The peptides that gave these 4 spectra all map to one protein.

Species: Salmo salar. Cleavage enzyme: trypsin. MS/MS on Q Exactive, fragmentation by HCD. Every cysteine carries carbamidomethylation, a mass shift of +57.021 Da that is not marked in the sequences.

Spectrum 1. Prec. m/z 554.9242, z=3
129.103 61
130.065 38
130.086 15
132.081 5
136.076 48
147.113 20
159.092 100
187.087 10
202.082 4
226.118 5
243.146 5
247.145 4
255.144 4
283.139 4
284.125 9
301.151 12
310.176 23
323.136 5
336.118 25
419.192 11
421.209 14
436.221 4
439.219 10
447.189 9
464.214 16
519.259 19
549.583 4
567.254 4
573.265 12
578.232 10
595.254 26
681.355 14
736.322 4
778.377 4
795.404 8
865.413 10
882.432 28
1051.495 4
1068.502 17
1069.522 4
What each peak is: 147.113 y1, 310.176 y2, 439.219 y3, 681.355 y5, 795.404 y6, 882.432 y7, 1068.502 y8, 301.151 b3, 464.214 b4, 595.254 b5, 129.103 y1-H2O, 130.086 y1-NH3, 421.209 y3-H2O, 778.377 y6-NH3, 865.413 y7-NH3, 283.139 b3-H2O, 284.125 b3-NH3, 447.189 b4-NH3, 578.232 b5-NH3, 436.221 a4, 202.082 int(SN), 243.146 int(NK), 336.118 int(GDY), 136.076 Y immonium, 159.092 W immonium
Call: KGDYMWSNNKEYK
Reliability: very strong, 99%

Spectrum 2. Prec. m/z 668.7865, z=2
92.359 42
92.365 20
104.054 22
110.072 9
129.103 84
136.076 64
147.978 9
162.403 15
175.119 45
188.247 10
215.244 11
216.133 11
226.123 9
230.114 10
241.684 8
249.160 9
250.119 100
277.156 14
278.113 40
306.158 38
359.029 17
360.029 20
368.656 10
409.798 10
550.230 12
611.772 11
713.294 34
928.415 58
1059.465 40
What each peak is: 175.119 y1, 306.158 y2, 550.230 y4, 713.294 y5, 928.415 y7, 1059.465 y8, 611.772 y9++, 278.113 b2, 250.119 a2, 216.133 int(SK), 104.054 M immonium, 136.076 Y immonium
Call: NYMSKYDEMR
Reliability: very strong, 99%

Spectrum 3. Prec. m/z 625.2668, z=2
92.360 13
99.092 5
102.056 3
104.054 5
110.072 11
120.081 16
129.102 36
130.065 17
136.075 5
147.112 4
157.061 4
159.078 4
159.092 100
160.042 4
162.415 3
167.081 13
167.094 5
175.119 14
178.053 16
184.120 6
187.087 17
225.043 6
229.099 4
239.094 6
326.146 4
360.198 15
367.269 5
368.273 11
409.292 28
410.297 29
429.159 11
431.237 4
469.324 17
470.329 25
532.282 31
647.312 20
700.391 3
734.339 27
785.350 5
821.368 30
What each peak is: 175.119 y1, 360.198 y3, 431.237 y4, 532.282 y5, 647.312 y6, 734.339 y7, 821.368 y8, 429.159 b3, 104.054 M immonium, 159.092 W immonium
Call: [Gln->pyro-Glu]-QMWSSDTAGQR
Reliability: very strong, 99%

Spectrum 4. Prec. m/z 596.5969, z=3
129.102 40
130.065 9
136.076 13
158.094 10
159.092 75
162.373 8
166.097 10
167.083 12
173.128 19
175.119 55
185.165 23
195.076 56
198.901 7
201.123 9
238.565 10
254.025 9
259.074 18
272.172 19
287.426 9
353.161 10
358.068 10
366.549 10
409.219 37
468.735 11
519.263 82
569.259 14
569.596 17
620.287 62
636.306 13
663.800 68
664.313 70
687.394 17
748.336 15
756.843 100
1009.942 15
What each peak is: 175.119 y1, 409.219 y3, 468.735 y8++, 519.263 y9++, 620.287 y11++, 663.800 y12++, 756.843 y13++, 158.094 y1-NH3, 748.336 y13-NH3++, 259.074 b2-NH3, 136.076 Y immonium, 159.092 W immonium
Call: QM[Oxidation]WSSDTAGQRDAYR
Reliability: very strong, 99%

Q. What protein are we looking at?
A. Mannose-specific lectin (LOC106597230, A0A1S3QW80).

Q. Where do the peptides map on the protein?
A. NYMSKYDEMR (4-13), KGDYMWSNNKEYK (14-26), QMWSSDTAGQR (42-52), QMWSSDTAGQRDAYR (42-56).

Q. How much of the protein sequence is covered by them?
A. Sequence coverage is 32% (38 of 118 residues).